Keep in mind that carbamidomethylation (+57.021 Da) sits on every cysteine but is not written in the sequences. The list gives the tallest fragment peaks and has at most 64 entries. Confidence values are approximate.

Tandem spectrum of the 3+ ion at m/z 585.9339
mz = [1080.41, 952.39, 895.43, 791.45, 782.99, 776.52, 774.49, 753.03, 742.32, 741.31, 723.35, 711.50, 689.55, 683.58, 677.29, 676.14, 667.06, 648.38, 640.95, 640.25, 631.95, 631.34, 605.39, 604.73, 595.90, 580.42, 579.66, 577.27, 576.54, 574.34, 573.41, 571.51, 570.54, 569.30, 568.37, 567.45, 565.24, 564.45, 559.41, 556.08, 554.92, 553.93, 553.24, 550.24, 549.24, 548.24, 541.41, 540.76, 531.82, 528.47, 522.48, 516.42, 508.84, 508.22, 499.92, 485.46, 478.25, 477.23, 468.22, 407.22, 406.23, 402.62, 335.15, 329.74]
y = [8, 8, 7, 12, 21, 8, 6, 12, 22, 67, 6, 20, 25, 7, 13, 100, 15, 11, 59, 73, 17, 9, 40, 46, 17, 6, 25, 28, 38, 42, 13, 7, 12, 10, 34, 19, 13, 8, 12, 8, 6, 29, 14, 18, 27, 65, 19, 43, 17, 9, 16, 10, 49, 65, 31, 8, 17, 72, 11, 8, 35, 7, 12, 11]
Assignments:
y2	335.15
y7^2	402.62
y3	406.23
y3+i	407.22
y4	477.23
y4+i	478.25
y10^2	508.22
b12^2	540.76
y5	548.24
y5+i	549.24
b13-H2O^2	595.90
b13^2	604.73
b14-H2O^2	631.34
b14^2	640.25
b15^2 or y6	676.14
b16^2 or y14-H2O^2	711.50
b8-H2O	723.35
b8	741.31
b8+i	742.32
b17^2	791.45
b10	895.43
b11	952.39
b12	1080.41
Sequence: GSTAHASEPGGQQAAACR [confident]
Chemical formula: C68H110N26O27S; Monoisotopic mass: 1754.7754 Da; Intensity explained: 50%; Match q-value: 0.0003; Measured neutral mass: 1754.780 Da; Cleavage: one end was not made by the enzyme; Order not fixed by the main ion series: G1-E8, P9-G10

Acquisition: The sample: run type: standard; material: synthetic tryptic peptide pool. Precursors were fragmented using CID; instrument: Orbitrap Fusion ETD. The fragment scans are low resolution (about ±0.5 m/z). These are synthetic peptides, not a digest.